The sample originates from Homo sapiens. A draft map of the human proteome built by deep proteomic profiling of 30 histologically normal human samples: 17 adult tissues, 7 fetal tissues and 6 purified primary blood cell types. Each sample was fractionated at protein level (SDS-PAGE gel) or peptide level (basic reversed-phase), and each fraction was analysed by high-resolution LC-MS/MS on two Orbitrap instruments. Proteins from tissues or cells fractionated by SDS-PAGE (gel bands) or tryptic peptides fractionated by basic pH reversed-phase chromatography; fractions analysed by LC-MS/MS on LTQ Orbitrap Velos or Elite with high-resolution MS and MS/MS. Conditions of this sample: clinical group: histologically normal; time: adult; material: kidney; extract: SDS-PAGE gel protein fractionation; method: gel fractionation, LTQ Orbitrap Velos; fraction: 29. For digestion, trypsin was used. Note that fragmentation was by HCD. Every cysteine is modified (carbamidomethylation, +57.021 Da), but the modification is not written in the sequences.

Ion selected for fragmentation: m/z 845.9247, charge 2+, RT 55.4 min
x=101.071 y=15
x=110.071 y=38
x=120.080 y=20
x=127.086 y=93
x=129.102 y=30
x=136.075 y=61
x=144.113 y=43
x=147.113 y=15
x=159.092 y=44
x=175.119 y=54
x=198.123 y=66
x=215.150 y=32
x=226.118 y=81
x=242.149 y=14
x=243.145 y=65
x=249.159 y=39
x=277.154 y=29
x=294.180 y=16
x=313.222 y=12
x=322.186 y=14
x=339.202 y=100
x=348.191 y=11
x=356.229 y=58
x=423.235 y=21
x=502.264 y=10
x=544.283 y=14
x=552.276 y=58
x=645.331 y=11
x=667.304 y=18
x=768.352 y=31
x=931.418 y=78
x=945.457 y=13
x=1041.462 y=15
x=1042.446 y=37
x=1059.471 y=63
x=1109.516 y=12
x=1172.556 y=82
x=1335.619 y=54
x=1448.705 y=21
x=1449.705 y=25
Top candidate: (carb)-KALYLQYTDETFR [firm, 99%]
Mods: carbamylation on the N-terminus
Elemental formula: C77H115N19O24
Theoretical neutral mass: 1689.8362 Da
Precursor error: -0.8 ppm
Bonds covered: 11 of 12
Species: Homo sapiens
Residues whose order the peaks leave open: K1-A2
Peak labels:
101.071	immonium Q
120.080	immonium F
136.075	immonium Y
144.113	a1+
175.119	y1+
215.150	a2+
226.118	b2-NH3+
242.149	LQ internal
243.145	b2+
249.159	LY-CO internal
277.154	LY internal
322.186	y2+
339.202	b3-NH3+
348.191	ALY internal
356.229	b3+
423.235	y3+
502.264	b4-NH3+
552.276	y4+
667.304	y5+
768.352	y6+
931.418	y7+
1041.462	y8-H2O+
1042.446	y8-NH3+
1059.471	y8+
1172.556	y9+
1335.619	y10+
1448.705	y11+
1449.705	y11+ M+1